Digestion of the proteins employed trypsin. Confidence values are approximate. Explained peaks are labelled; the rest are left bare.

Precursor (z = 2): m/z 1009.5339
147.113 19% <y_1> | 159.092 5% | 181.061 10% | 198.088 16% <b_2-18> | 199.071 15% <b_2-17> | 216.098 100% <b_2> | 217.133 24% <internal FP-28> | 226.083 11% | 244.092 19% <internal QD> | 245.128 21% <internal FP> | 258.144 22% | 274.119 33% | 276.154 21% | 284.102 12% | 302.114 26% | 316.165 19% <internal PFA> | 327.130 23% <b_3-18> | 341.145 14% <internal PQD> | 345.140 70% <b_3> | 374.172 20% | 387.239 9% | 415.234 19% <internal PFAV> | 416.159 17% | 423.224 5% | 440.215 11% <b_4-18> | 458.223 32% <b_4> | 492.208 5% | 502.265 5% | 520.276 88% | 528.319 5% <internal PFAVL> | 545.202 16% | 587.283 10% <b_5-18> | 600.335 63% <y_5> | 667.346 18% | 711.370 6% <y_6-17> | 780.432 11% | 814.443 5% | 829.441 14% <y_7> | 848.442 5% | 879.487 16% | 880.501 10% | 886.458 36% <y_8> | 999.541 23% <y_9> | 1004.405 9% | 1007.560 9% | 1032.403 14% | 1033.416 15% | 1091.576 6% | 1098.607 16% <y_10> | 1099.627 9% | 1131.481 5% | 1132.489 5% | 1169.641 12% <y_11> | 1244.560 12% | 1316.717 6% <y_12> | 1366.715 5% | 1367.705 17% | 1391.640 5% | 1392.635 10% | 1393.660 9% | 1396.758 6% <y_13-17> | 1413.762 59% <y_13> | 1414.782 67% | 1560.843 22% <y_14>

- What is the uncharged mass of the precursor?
  Take the m/z, subtract 1.00728, multiply what remains by 2, and you get 2017.053 Da.

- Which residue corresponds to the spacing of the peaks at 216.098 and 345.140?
  Delta = 129.042; match: glutamate (E) (residue mass 129.043).

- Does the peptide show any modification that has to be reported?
  No, none to report.

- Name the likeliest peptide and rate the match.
  NTEIFPFAVLGTQPQDLK
Assignment confidence: 99%
Next best: none